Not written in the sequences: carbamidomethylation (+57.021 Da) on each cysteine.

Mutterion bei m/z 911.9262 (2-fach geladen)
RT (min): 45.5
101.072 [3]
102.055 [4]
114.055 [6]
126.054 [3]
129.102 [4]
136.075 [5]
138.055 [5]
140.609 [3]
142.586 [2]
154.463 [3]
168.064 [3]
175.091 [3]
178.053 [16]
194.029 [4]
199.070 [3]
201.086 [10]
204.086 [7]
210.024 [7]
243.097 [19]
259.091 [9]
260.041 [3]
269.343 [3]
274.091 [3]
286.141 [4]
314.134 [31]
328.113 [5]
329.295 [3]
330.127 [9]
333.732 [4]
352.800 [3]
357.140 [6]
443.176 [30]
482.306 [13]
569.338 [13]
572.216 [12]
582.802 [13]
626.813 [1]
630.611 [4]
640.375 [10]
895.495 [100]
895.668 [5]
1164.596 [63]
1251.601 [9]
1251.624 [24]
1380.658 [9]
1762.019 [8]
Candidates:
#1 [+42.0106]-AEAEESPGDPGTASPRPL - 99%
PTMs: acetylation on the N-terminus; Formula: C76H119N21O31; Calculated monoisotopic mass: 1821.8381 Da; Error: -0.1 ppm; Matched intensity: 76%; Cleavages seen: 10 of 17; Species: Homo sapiens; Neutral mass: 1821.838 Da
Assignments: 482.306 y4, 569.338 y5, 640.375 y6, 895.495 y9, 1164.596 y12, 582.802 y12(2+), 1251.624 y13, 1380.658 y14, 114.055 b1, 243.097 b2, 314.134 b3, 443.176 b4, 572.216 b5, 286.141 a3, 201.086 EA internal, 259.091 EE internal, 330.127 EAE internal, 357.140 SPGD internal, 102.055 Imm-E

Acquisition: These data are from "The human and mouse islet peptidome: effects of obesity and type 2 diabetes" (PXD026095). Species in the dataset: Homo sapiens and Mus musculus. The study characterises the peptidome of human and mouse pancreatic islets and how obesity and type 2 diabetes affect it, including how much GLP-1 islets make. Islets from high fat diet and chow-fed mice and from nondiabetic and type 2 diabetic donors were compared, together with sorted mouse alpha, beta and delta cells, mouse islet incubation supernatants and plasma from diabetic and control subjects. The peptides were measured without protease digestion. The experiment used Q Exactive as its mass spectrometer.